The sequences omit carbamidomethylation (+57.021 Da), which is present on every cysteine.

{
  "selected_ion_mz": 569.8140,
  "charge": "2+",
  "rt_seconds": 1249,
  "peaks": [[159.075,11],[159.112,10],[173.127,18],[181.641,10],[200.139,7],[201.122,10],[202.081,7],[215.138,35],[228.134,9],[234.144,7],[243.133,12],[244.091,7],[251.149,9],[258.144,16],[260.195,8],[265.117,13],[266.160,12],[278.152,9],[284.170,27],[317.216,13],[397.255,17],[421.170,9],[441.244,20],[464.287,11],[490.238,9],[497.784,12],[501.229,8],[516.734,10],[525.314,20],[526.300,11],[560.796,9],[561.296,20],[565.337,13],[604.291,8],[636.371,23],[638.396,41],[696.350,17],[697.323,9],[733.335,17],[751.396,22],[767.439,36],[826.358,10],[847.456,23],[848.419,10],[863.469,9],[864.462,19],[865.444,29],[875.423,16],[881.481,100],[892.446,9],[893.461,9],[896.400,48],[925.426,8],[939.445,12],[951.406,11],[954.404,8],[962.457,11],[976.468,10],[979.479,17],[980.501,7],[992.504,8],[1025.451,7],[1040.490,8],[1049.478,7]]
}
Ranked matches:
#1 SGINELQLHK (high, 99%)
Theoretical neutral mass: 1137.6142 Da
Precursor mass error: -0.7 ppm
Bond coverage: 9 of 9
Organism: Saccharomyces cerevisiae
Observed mass: 1137.613 Da
Termini: one end was not made by the enzyme
Order not shown by the fragments: none
Fragment assignments: [(258.144, "b3+"), (266.160, "y2-H2O+"), (284.170, "y2+"), (397.255, "y3+"), (441.244, "y7++"), (497.784, "y8++"), (501.229, "b5+"), (525.314, "y4+"), (526.300, "y9++"), (561.296, "prec-NH3++"), (638.396, "y5+"), (767.439, "y6+"), (863.469, "y7-H2O+"), (864.462, "y7-NH3+"), (881.481, "y7+"), (992.504, "b9+")]

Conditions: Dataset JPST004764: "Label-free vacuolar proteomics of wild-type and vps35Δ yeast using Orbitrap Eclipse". Sampled organism(s): Saccharomyces cerevisiae. Conditions of this sample: strain: BY4741; material: isolated vacuoles; genotype: vps35 deletion; time: stationary phase. Protease: trypsin. MS2 spectra: HCD, acquired on Orbitrap Eclipse.